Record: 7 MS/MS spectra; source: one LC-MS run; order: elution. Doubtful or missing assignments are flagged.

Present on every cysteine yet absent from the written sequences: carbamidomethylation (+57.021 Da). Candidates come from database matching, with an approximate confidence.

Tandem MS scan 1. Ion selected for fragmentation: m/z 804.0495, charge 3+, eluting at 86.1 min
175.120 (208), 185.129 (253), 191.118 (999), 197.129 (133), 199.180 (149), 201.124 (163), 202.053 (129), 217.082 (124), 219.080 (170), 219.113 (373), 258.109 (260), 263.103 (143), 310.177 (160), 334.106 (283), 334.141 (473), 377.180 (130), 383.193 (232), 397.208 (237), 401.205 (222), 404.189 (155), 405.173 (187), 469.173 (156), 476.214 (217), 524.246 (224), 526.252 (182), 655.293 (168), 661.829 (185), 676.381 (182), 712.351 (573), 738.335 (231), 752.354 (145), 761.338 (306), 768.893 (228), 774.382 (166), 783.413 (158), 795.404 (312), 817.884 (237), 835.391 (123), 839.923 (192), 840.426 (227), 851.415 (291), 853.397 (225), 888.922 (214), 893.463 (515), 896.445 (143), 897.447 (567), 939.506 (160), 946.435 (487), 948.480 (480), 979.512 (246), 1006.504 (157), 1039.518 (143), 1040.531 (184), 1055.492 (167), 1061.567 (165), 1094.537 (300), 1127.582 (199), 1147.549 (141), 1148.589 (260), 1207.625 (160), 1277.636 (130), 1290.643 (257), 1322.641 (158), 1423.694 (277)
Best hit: AM(+15.99)DYQPVADIYSTGVHEIASAR, 0.90
Peaks accounted for:
175.120 208 y1
185.129 253 ?
191.118 999 ?
197.129 133 ?
199.180 149 ?
201.124 163 ?
202.053 129 ?
217.082 124 ?
219.080 170 b2
219.113 373 ?
258.109 260 ?
263.103 143 ?
310.177 160 ?
334.106 283 b3
334.141 473 ?
377.180 130 ?
383.193 232 ?
397.208 237 ?
401.205 222 ?
404.189 155 ?
405.173 187 ?
469.173 156 ?
476.214 217 ?
524.246 224 ?
526.252 182 ?
655.293 168 ?
661.829 185 ?
676.381 182 ?
712.351 573 ?
738.335 231 ?
752.354 145 ?
761.338 306 ?
768.893 228 ?
774.382 166 ?
783.413 158 y7
795.404 312 y15 2+
817.884 237 ?
835.391 123 ?
839.923 192 ?
840.426 227 ?
851.415 291 ?
853.397 225 ?
888.922 214 ?
893.463 515 y17 2+
896.445 143 ?
897.447 567 ?
939.506 160 y9
946.435 487 ?
948.480 480 y18-H2O 2+
979.512 246 ?
1006.504 157 ?
1039.518 143 ?
1040.531 184 ?
1055.492 167 ?
1061.567 165 ?
1094.537 300 ?
1127.582 199 y11
1147.549 141 ?
1148.589 260 ?
1207.625 160 ?
1277.636 130 ?
1290.643 257 y12
1322.641 158 ?
1423.694 277 ?

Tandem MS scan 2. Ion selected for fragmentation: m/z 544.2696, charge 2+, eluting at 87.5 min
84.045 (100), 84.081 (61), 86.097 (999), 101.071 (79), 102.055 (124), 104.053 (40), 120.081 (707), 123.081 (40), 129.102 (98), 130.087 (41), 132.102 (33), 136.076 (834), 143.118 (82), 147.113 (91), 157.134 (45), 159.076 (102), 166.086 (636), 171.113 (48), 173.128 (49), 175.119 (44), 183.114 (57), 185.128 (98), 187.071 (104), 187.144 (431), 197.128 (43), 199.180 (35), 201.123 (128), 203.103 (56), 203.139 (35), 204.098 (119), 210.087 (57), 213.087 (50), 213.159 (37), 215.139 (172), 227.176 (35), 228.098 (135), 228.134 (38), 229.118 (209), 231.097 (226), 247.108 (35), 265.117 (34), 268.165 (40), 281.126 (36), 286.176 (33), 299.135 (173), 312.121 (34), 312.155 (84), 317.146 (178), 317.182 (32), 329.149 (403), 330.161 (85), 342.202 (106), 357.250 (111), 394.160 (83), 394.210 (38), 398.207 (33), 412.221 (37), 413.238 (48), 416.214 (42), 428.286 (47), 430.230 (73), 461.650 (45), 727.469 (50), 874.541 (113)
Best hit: GSTAIVTEYF, 0.75 / other, 0.25
Peaks accounted for:
84.045 100 Imm-E-H2O
84.081 61 ?
86.097 999 Imm-L/I
101.071 79 ?
102.055 124 Imm-E
104.053 40 ?
120.081 707 Imm-F
123.081 40 ?
129.102 98 ?
130.087 41 ?
132.102 33 ?
136.076 834 Imm-Y
143.118 82 ?
147.113 91 ?
157.134 45 AI-CO internal
159.076 102 ?
166.086 636 y1
171.113 48 ?
173.128 49 VT-CO internal
175.119 44 ?
183.114 57 VT-H2O internal
185.128 98 AI internal
187.071 104 ?
187.144 431 ?
197.128 43 ?
199.180 35 ?
201.123 128 VT internal
203.103 56 TE-CO internal
203.139 35 ?
204.098 119 ?
210.087 57 ?
213.087 50 TE-H2O internal
213.159 37 IV internal
215.139 172 ?
227.176 35 ?
228.098 135 b3-H2O
228.134 38 ?
229.118 209 ?
231.097 226 TE internal
247.108 35 ?
265.117 34 ?
268.165 40 TAI-H2O internal
281.126 36 ?
286.176 33 TAI internal
299.135 173 b4-H2O
312.121 34 ?
312.155 84 ?
317.146 178 b4
317.182 32 ?
329.149 403 y2
330.161 85 ?
342.202 106 ?
357.250 111 ?
394.160 83 TEY internal
394.210 38 ?
398.207 33 ?
412.221 37 b5-H2O
413.238 48 ?
416.214 42 ?
428.286 47 ?
430.230 73 b5
461.650 45 ?
727.469 50 ?
874.541 113 ?

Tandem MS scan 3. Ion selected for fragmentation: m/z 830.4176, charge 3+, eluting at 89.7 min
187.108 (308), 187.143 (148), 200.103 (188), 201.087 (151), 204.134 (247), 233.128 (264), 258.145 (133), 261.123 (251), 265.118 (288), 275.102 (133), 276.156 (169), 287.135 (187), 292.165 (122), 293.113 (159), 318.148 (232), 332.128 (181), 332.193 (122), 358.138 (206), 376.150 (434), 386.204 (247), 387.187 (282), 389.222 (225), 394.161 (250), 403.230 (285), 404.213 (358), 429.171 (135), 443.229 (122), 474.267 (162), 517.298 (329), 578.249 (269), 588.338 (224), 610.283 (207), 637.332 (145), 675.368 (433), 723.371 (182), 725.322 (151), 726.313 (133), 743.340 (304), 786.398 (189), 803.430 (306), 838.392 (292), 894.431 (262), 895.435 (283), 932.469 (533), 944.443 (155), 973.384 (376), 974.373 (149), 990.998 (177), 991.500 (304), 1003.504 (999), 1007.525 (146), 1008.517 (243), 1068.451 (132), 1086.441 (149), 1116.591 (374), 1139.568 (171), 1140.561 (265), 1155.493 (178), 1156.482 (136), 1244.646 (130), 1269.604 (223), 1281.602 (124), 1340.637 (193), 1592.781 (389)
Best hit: EYTIPYKPTITDNLDLSNFDK at M+2, 0.90
Peaks accounted for:
187.108 308 ?
187.143 148 ?
200.103 188 ?
201.087 151 ?
204.134 247 ?
233.128 264 ?
258.145 133 ?
261.123 251 ?
265.118 288 a2
275.102 133 b2-H2O
276.156 169 ?
287.135 187 ?
292.165 122 ?
293.113 159 b2
318.148 232 ?
332.128 181 ?
332.193 122 ?
358.138 206 ?
376.150 434 b3-H2O
386.204 247 ?
387.187 282 ?
389.222 225 ?
394.161 250 b3
403.230 285 ?
404.213 358 ?
429.171 135 ?
443.229 122 ?
474.267 162 ?
517.298 329 ?
578.249 269 ?
588.338 224 ?
610.283 207 y5
637.332 145 ?
675.368 433 ?
723.371 182 y6
725.322 151 ?
726.313 133 ?
743.340 304 ?
786.398 189 ?
803.430 306 ?
838.392 292 y7
894.431 262 ?
895.435 283 ?
932.469 533 ?
944.443 155 ?
973.384 376 ?
974.373 149 ?
990.998 177 y17 2+
991.500 304 y17 2+ isotope
1003.504 999 ?
1007.525 146 ?
1008.517 243 ?
1068.451 132 ?
1086.441 149 ?
1116.591 374 ?
1139.568 171 ?
1140.561 265 ?
1155.493 178 ?
1156.482 136 ?
1244.646 130 ?
1269.604 223 ?
1281.602 124 y11
1340.637 193 ?
1592.781 389 y14

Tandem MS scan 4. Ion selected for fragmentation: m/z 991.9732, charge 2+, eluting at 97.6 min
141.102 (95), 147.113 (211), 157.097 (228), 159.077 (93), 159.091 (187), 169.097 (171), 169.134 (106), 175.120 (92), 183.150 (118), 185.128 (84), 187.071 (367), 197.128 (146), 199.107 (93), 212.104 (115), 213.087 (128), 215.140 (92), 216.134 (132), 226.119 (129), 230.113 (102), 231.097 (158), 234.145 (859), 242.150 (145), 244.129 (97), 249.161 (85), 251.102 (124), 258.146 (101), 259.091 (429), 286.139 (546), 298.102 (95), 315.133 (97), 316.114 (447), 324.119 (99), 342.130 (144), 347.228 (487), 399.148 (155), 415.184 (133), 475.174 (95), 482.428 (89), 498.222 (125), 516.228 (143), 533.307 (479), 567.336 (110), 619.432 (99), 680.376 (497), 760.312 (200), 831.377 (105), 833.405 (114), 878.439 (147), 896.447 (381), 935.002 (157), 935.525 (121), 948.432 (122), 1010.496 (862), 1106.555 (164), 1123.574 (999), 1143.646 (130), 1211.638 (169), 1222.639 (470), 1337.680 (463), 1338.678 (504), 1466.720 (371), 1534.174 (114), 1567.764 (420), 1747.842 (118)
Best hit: VGEETEDVLNSEFWLSK at M+1, 0.99
Peaks accounted for:
141.102 95 ?
147.113 211 y1
157.097 228 b2
159.077 93 GE-CO internal
159.091 187 Imm-W
169.097 171 ?
169.134 106 ?
175.120 92 ?
183.150 118 ?
185.128 84 ?
187.071 367 GE internal
197.128 146 ?
199.107 93 ?
212.104 115 ?
213.087 128 ET-H2O internal
215.140 92 ?
216.134 132 y2-H2O
226.119 129 ?
230.113 102 ?
231.097 158 ET internal
234.145 859 y2
242.150 145 ?
244.129 97 ?
249.161 85 ?
251.102 124 ?
258.146 101 a3
259.091 429 EE internal
286.139 546 b3
298.102 95 GEE-H2O internal
315.133 97 ?
316.114 447 GEE internal
324.119 99 ?
342.130 144 ?
347.228 487 y3
399.148 155 ?
415.184 133 b4
475.174 95 ?
482.428 89 ?
498.222 125 b5-H2O
516.228 143 b5
533.307 479 y4
567.336 110 ?
619.432 99 ?
680.376 497 y5
760.312 200 ?
831.377 105 ?
833.405 114 ?
878.439 147 y7-H2O
896.447 381 y7
935.002 157 ?
935.525 121 ?
948.432 122 ?
1010.496 862 y8
1106.555 164 y9-NH3
1123.574 999 y9
1143.646 130 ?
1211.638 169 ?
1222.639 470 y10
1337.680 463 y11
1338.678 504 y11 isotope
1466.720 371 y12
1534.174 114 ?
1567.764 420 y13
1747.842 118 ?

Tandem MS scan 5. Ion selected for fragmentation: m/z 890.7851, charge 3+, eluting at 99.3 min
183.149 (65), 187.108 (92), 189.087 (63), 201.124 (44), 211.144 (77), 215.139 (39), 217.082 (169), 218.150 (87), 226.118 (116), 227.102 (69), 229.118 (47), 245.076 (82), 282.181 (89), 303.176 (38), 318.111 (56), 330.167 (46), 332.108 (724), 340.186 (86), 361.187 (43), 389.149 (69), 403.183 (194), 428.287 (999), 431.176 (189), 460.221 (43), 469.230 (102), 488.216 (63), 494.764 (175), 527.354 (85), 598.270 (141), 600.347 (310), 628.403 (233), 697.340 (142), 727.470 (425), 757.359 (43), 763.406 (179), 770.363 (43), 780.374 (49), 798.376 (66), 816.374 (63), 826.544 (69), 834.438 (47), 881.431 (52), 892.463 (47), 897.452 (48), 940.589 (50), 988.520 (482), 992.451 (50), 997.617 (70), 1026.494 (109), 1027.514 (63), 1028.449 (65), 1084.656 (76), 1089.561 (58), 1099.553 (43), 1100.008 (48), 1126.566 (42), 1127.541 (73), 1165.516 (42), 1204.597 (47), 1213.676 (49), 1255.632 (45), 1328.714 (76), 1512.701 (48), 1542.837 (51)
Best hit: SEDVPELEEVTLDESGNVVTVPLAK at M+1, 0.99
Peaks accounted for:
183.149 65 PL-CO internal
187.108 92 ?
189.087 63 a2
201.124 44 y2-NH3
211.144 77 PL internal
215.139 39 TL internal
217.082 169 b2
218.150 87 y2
226.118 116 ?
227.102 69 PE internal
229.118 47 EV internal
245.076 82 ED internal
282.181 89 PLA internal
303.176 38 ?
318.111 56 ?
330.167 46 EVT internal
332.108 724 b3
340.186 86 PEL internal
361.187 43 ?
389.149 69 ?
403.183 194 a4
428.287 999 y4
431.176 189 b4
460.221 43 ?
469.230 102 PELE internal
488.216 63 ?
494.764 175 ?
527.354 85 y5
598.270 141 PELEE internal
600.347 310 ?
628.403 233 y6
697.340 142 PELEEV internal
727.470 425 y7
757.359 43 ?
763.406 179 y15-NH3 2+
770.363 43 b7
780.374 49 ?
798.376 66 ?
816.374 63 ?
826.544 69 y8
834.438 47 ?
881.431 52 ?
892.463 47 ?
897.452 48 ?
940.589 50 y9
988.520 482 ?
992.451 50 ?
997.617 70 y10
1026.494 109 ?
1027.514 63 ?
1028.449 65 b9
1084.656 76 ?
1089.561 58 ?
1099.553 43 ?
1100.008 48 ?
1126.566 42 ?
1127.541 73 ?
1165.516 42 ?
1204.597 47 ?
1213.676 49 y12
1255.632 45 ?
1328.714 76 y13
1512.701 48 ?
1542.837 51 y15

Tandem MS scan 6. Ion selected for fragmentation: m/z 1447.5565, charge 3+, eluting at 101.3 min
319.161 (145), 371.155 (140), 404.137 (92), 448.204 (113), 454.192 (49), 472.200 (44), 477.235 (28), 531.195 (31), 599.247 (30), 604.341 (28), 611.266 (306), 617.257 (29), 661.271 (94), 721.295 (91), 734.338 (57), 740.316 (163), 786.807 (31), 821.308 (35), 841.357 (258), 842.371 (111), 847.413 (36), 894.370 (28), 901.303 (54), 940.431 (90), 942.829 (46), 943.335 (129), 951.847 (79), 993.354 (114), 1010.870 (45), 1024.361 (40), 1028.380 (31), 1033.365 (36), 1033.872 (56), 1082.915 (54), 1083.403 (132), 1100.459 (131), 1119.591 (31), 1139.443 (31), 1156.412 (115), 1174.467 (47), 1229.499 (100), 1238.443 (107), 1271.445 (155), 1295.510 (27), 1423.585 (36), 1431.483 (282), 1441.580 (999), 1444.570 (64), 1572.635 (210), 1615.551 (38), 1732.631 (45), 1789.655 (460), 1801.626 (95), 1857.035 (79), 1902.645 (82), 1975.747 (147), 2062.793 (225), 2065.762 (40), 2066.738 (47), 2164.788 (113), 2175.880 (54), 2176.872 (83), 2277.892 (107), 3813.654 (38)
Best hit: GFHGDFCGDYDCPSGETYVLSWGCMPDECVTEYEDGK at M+1, 0.99
Peaks accounted for:
319.161 145 y3
371.155 140 PSGE internal
404.137 92 WGC internal
448.204 113 y4
454.192 49 ?
472.200 44 PSGET internal
477.235 28 ?
531.195 31 ?
599.247 30 ?
604.341 28 ?
611.266 306 y5
617.257 29 ?
661.271 94 b6
721.295 91 y12 2+
734.338 57 ?
740.316 163 y6
786.807 31 y13 2+
821.308 35 b7
841.357 258 y7
842.371 111 ?
847.413 36 ?
894.370 28 ?
901.303 54 b16 2+
940.431 90 y8
942.829 46 b17-H2O 2+
943.335 129 b17-H2O 2+ isotope
951.847 79 b17 2+
993.354 114 b9
1010.870 45 ?
1024.361 40 b18-H2O 2+
1028.380 31 ?
1033.365 36 b18 2+
1033.872 56 b18 2+ isotope
1082.915 54 b19 2+
1083.403 132 ?
1100.459 131 y9
1119.591 31 ?
1139.443 31 b20 2+
1156.412 115 b10
1174.467 47 ?
1229.499 100 y10
1238.443 107 ?
1271.445 155 b11
1295.510 27 b23-H2O 2+
1423.585 36 y12-H2O
1431.483 282 b12
1441.580 999 y12
1444.570 64 ?
1572.635 210 y13
1615.551 38 b14
1732.631 45 y14
1789.655 460 y15
1801.626 95 b16
1857.035 79 ?
1902.645 82 b17
1975.747 147 y16
2062.793 225 y17
2065.762 40 b18
2066.738 47 ?
2164.788 113 b19
2175.880 54 y18
2176.872 83 y18 isotope
2277.892 107 b20
3813.654 38 ?

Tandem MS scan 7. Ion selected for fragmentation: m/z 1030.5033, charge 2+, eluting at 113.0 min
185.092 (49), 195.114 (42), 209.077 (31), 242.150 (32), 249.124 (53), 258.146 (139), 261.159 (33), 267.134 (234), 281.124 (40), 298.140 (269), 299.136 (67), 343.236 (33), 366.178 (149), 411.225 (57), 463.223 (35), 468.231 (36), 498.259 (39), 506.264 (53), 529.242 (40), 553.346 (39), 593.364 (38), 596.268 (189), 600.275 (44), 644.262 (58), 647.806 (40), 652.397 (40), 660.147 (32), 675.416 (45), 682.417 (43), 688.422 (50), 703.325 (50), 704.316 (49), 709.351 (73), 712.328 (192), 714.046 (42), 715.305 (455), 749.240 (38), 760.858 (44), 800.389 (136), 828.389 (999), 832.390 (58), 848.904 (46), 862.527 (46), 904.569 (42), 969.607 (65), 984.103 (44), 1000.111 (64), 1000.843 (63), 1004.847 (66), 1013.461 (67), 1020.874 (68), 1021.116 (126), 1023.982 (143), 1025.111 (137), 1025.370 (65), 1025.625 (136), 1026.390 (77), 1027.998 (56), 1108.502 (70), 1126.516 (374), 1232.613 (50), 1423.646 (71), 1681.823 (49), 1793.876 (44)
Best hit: DLHYDALPSNPAELSGLFT, 0.99
Peaks accounted for:
185.092 49 PS internal
195.114 42 ?
209.077 31 ?
242.150 32 ?
249.124 53 y2-H2O
258.146 139 LSG internal
261.159 33 LF internal
267.134 234 y2
281.124 40 PSN-H2O internal
298.140 269 PAE internal
299.136 67 PSN internal
343.236 33 ?
366.178 149 b3
411.225 57 PAEL internal
463.223 35 ?
468.231 36 ?
498.259 39 PAELS internal
506.264 53 y5-H2O
529.242 40 b4
553.346 39 ?
593.364 38 ?
596.268 189 PSNPAE internal
600.275 44 ?
644.262 58 b5
647.806 40 b12 2+
652.397 40 ?
660.147 32 ?
675.416 45 ?
682.417 43 ?
688.422 50 ?
703.325 50 b13-H2O 2+
704.316 49 ?
709.351 73 ?
712.328 192 b13 2+
714.046 42 ?
715.305 455 b6
749.240 38 ?
760.858 44 ?
800.389 136 a7
828.389 999 b7
832.390 58 b16-NH3 2+
848.904 46 ?
862.527 46 ?
904.569 42 ?
969.607 65 ?
984.103 44 ?
1000.111 64 ?
1000.843 63 ?
1004.847 66 ?
1013.461 67 ?
1020.874 68 ?
1021.116 126 ?
1023.982 143 ?
1025.111 137 ?
1025.370 65 ?
1025.625 136 ?
1026.390 77 ?
1027.998 56 ?
1108.502 70 b10-H2O
1126.516 374 b10
1232.613 50 y12
1423.646 71 b13
1681.823 49 ?
1793.876 44 b17

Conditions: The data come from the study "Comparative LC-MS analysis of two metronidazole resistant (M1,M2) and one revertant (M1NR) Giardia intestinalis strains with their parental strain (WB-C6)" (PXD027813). Sample: Giardia lamblia ATCC 50803. Trophozoites grown to 80% confluence in TYI-S-33, PBS-washed pellets lysed in octyl glucopyranoside/6 M urea, reduced, alkylated, on-filter trypsin digest; label-free 150 min C18 reversed-phase gradient on Q Exactive Plus Orbitrap. Sample details: material: trophozoite cells; medium: TYI-S-33; strain: WB-C6; genotype: parental, metronidazole sensitive. The proteins had been digested by trypsin. Acquired on Q Exactive Plus with HCD.